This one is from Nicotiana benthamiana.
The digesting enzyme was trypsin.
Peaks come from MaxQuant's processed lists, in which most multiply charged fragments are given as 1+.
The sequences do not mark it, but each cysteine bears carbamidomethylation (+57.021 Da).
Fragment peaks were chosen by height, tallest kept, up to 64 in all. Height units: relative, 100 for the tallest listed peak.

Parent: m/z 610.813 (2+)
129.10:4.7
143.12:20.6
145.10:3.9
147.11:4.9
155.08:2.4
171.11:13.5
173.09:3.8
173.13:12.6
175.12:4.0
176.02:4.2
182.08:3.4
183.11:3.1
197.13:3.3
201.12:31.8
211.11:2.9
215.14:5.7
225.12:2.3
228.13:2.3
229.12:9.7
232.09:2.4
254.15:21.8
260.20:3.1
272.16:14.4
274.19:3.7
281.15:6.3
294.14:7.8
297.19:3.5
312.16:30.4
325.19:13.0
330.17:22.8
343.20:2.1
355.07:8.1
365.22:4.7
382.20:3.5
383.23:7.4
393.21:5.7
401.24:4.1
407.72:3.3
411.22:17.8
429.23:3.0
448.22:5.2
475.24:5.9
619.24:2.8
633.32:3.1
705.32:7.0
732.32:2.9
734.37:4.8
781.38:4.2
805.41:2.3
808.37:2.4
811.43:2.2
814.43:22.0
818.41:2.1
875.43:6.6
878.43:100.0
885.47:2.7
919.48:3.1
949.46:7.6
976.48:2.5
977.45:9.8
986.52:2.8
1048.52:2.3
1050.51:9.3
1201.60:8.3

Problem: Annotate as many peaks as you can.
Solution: {"y8": 878.43, "y8-64": 814.43, "b3-18": 254.15, "a2": 143.12, "b3": 272.16, "b2": 171.11, "b4-18": 325.19, "y10": 1050.51, "y9": 949.46, "ITAP internal": 383.23, "y9^2": 475.24, "IT internal": 215.14, "y1": 147.11, "y1-18": 129.10, "y7": 781.38, "TA-28 internal": 145.10, "TA internal": 173.09, "IT-18 internal": 197.13, "y2": 260.20, "PGM[+15.9949]STE internal": 619.24, "y10-64": 986.52, "y9-64": 885.47, "PG internal": 155.08, "b4": 343.20}

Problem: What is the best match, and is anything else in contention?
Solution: GITAPGM[+15.9949]STEIK
Estimated confidence: very strong, 99%

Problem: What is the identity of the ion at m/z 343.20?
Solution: Peak m/z 343.20 -> b4: the first 4 residues (GITA), charge 1+.